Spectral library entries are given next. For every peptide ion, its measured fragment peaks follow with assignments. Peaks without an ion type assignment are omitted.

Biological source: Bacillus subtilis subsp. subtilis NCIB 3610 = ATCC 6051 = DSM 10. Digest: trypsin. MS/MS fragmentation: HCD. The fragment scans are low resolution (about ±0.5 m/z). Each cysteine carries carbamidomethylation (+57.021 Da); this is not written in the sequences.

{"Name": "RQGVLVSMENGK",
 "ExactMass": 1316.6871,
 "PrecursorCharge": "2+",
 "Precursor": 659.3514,
 "peak_list": [[204.16,100,"y2+"],[268.17,9,"b2-NH3+"],[285.13,14,"b2+"],[300.16,8,"y3-H2O+"],[318.16,72,"y3+"],[325.16,8,"b3-NH3+"],[342.25,6,"b3+"],[429.18,19,"y4-H2O+"],[430.17,19,"y4-NH3+ or y8-H2O++"],[441.17,23,"b4+"],[447.16,24,"y4+"],[526.24,28,"a5+"],[554.25,48,"b5+"],[578.13,15,"y5+"],[648.24,13,"y6-NH3+"],[653.31,74,"b6+"],[654.26,14,"b6+ M+1"],[665.16,29,"y6+"],[666.20,6,"y6+ M+1"],[722.44,27,"b7-H2O+"],[723.41,9,"b7-H2O+ M+1"],[740.36,54,"b7+"],[741.35,15,"b7+ M+1"],[764.21,8,"y7+"],[854.53,8,"b8-NH3+"],[871.41,46,"b8+"],[872.51,16,"b8+ M+1"],[983.44,7,"b9-NH3+"],[1000.43,82,"b9+"],[1001.44,29,"b9+ M+1"],[1097.58,7,"b10-NH3+"],[1114.53,40,"b10+"],[1115.67,17,"b10+ M+1"],[1143.56,19,"y11-H2O+ or a11+"],[1171.54,24,"b11+"],[1172.55,15,"b11+ M+1"]]}
Chance of being right: 0.99

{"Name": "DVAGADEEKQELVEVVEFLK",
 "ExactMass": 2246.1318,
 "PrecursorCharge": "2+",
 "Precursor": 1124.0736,
 "peak_list": [[215.15,31,"b2+"],[242.19,9,"y2-H2O+"],[258.16,7,"a3+"],[260.24,45,"y2+"],[286.19,17,"b3+"],[315.14,33,"a4+"],[343.16,21,"b4+"],[386.26,16,"a5+"],[407.23,63,"y3+"],[408.18,6,"y3+ M+1"],[414.19,24,"b5+"],[511.24,6,"b6-H2O+"],[518.30,13,"y4-H2O+"],[529.18,13,"b6+"],[536.28,54,"y4+"],[537.16,12,"y4+ M+1"],[635.26,50,"y5+"],[636.34,11,"y5+ M+1"],[640.15,6,"b7-H2O+"],[643.40,35,"b12++"],[658.15,15,"b7+"],[692.88,40,"b13++"],[730.81,8,"y12++"],[734.34,33,"y6+"],[735.36,6,"y6+ M+1"],[757.49,100,"b14++"],[769.26,6,"b8-H2O+"],[807.03,45,"b15++"],[856.37,16,"b16++"],[860.08,18,"y14++"],[863.42,40,"y7+"],[864.56,9,"y7+ M+1"],[915.33,8,"b9+"],[917.52,15,"y15++"],[921.15,16,"b17++"],[953.24,9,"y16++"],[962.54,25,"y8+"],[981.66,41,"y17++"],[1017.17,55,"y18++"],[1025.43,7,"b10-H2O+"],[1043.43,24,"b10+"],[1066.76,31,"y19++"],[1075.60,29,"y9+"],[1115.49,65,"parent-H2O++"],[1172.47,25,"b11+"],[1173.49,9,"b11+ M+1"]]}
Chance of being right: 0.99

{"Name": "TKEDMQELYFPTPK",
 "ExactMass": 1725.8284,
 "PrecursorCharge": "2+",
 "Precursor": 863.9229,
 "peak_list": [[212.17,12,"b2-H2O+"],[226.12,22,"y2-H2O+"],[230.15,34,"b2+"],[244.21,100,"y2+"],[327.21,4,"y3-H2O+"],[328.13,5,"y3-NH3+"],[341.27,11,"b3-H2O+"],[345.19,9,"y3+"],[359.15,17,"b3+"],[424.19,33,"y4-H2O+ or y7-H2O++"],[442.22,39,"y4+"],[474.15,13,"b4+"],[475.09,4,"b4+ M+1"],[587.12,4,"b5-H2O+"],[589.25,26,"y5+"],[605.23,6,"b5+"],[733.22,4,"b6+"],[734.32,5,"y6-H2O+"],[752.22,9,"y6+"],[975.39,5,"b8+"],[994.47,9,"y8+"],[1121.45,4,"b9-NH3+"],[1122.55,7,"y9+"],[1138.46,5,"b9+"]]}
Chance of being right: 0.99

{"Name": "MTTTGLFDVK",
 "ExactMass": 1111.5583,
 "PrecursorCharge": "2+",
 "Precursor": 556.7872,
 "peak_list": [[205.10,60,"a2+"],[215.12,23,"b2-H2O+"],[228.18,7,"y2-H2O+"],[233.11,46,"b2+"],[246.21,61,"y2+"],[316.10,24,"b3-H2O+"],[343.16,10,"y3-H2O+"],[361.17,19,"y3+"],[362.24,5,"y3+ M+1"],[417.14,6,"b4-H2O+"],[431.88,12,"y8-H2O++"],[508.24,28,"y4+"],[509.24,4,"y4+ M+1"],[547.97,10,"parent-H2O++"],[604.27,5,"y5-NH3+"],[621.35,14,"y5+"],[678.26,60,"y6+"],[679.33,13,"y6+ M+1"],[734.25,4,"b7-H2O+"],[779.35,55,"y7+"],[780.34,13,"y7+ M+1"],[862.42,5,"y8-H2O+"],[880.42,100,"y8+"],[881.43,32,"y8+ M+1"],[981.51,49,"y9+"],[982.58,16,"y9+ M+1"]]}
Chance of being right: 0.99

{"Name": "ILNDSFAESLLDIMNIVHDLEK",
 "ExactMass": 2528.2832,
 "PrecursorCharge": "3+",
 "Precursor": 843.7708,
 "peak_list": [[227.18,100,"b2+"],[258.15,12,"y2-H2O+"],[276.16,13,"y2+"],[341.27,17,"b3+"],[389.18,21,"y3+"],[456.15,16,"b4+"],[504.15,40,"y4+"],[505.17,12,"y4+ M+1"],[543.26,15,"b5+"],[641.17,66,"y5+"],[642.21,32,"y5+ M+1"],[664.11,13,"y11++"],[672.25,9,"b6-H2O+"],[720.53,16,"y12++"],[740.32,50,"y6+"],[741.30,23,"y6+ M+1"],[777.24,24,"y13++"],[820.88,42,"y14++"],[853.33,16,"y7+"],[885.33,35,"y15++"],[920.28,24,"y16++"],[967.37,28,"y8+"],[1037.70,36,"y18++"],[1095.26,38,"y19++"],[1098.52,43,"y9+"],[1099.53,31,"y9+ M+1"]]}
Chance of being right: 0.99